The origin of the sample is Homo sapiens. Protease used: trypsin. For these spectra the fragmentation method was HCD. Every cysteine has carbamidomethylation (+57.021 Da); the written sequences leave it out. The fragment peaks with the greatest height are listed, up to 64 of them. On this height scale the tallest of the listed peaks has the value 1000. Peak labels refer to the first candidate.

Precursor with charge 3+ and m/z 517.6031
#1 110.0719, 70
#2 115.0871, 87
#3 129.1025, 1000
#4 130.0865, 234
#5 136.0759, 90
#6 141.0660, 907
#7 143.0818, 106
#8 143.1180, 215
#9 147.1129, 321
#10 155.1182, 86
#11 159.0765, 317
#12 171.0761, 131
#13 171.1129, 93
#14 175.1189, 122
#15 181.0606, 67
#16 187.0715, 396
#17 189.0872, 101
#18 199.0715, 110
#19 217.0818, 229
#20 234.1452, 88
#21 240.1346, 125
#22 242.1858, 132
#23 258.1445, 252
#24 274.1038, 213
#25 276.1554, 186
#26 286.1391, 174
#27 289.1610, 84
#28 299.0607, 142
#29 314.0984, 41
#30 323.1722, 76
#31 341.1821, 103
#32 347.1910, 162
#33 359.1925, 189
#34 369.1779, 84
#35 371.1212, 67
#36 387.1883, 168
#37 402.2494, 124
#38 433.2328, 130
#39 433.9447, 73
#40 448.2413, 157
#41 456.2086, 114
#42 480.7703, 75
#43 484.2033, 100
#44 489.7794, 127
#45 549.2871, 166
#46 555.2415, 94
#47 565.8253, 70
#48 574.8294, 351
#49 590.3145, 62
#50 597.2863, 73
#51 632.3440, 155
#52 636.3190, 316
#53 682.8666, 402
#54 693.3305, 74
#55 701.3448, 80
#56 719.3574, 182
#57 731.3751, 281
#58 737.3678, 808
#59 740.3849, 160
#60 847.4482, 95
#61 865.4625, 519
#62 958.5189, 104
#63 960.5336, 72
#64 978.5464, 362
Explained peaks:
m/z 147.1129: y1
m/z 276.1554: y2
m/z 347.1910: y3
m/z 448.2413: y4
m/z 549.2871: y5
m/z 636.3190: y6
m/z 737.3678: y7
m/z 865.4625: y8
m/z 433.2328: y8++
m/z 978.5464: y9
m/z 489.7794: y9++
m/z 574.8294: y11++
m/z 632.3440: y12++
m/z 682.8666: y13++
m/z 740.3849: y14++
m/z 187.0715: b2
m/z 129.1025: y1-H2O
m/z 130.0865: y1-NH3
m/z 258.1445: y2-H2O
m/z 719.3574: y7-H2O
m/z 847.4482: y8-H2O
m/z 960.5336: y9-H2O
m/z 480.7703: y9-H2O++
m/z 565.8253: y11-H2O++
m/z 731.3751: y14-H2O++
m/z 555.2415: b6-H2O
m/z 159.0765: a2
m/z 143.1180: internal-GI-CO
m/z 171.0761: internal-TS-H2O
m/z 171.1129: internal-GI
m/z 189.0872: internal-TS
m/z 199.0715: internal-DT-H2O
m/z 217.0818: internal-DT
m/z 242.1858: internal-IK
m/z 274.1038: internal-TN(deam)G
m/z 286.1391: internal-N(deam)GI
m/z 387.1883: internal-TN(deam)GI
Best candidate: ADTN(deam)GIIKTSTTAEK (99%)
Elemental formula: C64H111N17O27; Calculated monoisotopic mass: 1549.7835 Da; Precursor error: +2.5 ppm; Matched intensity: 73%; Bonds covered: 13 of 14